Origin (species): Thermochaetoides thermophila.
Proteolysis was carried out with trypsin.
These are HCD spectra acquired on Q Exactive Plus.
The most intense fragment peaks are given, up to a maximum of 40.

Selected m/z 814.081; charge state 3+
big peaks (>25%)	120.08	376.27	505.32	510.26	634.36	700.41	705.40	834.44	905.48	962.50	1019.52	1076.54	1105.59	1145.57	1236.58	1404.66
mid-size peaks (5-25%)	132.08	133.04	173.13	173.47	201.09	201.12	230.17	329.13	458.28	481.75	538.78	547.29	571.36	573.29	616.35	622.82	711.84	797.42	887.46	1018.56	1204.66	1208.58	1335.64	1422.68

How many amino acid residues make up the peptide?
18 residues long.

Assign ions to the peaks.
{"376.27": "y1", "505.32": "y2", "634.36": "y3", "705.40": "y4", "834.44": "y5", "905.48": "y6", "1018.56": "y7", "1105.59": "y8", "1204.66": "y9", "458.28": "b2", "571.36": "b3", "700.41": "b4", "962.50": "b6", "1019.52": "b7", "1076.54": "b8", "1236.58": "b9", "1335.64": "b10", "1422.68": "b11", "616.35": "y3-H2O", "887.46": "y6-H2O", "797.42": "b5-H2O", "1404.66": "b11-H2O", "1208.58": "a9", "173.13": "int(SI-CO)", "201.09": "int(AE)", "201.12": "int(SI)", "120.08": "imm F", "133.04": "imm C(cam)", "230.17": "tag ion"}

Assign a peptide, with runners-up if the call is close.
[+229.1629]-EVLEDFGGC[+57.0215]VSIAEAEEK[+229.1629] (confidence 99%)

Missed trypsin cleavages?
It has none.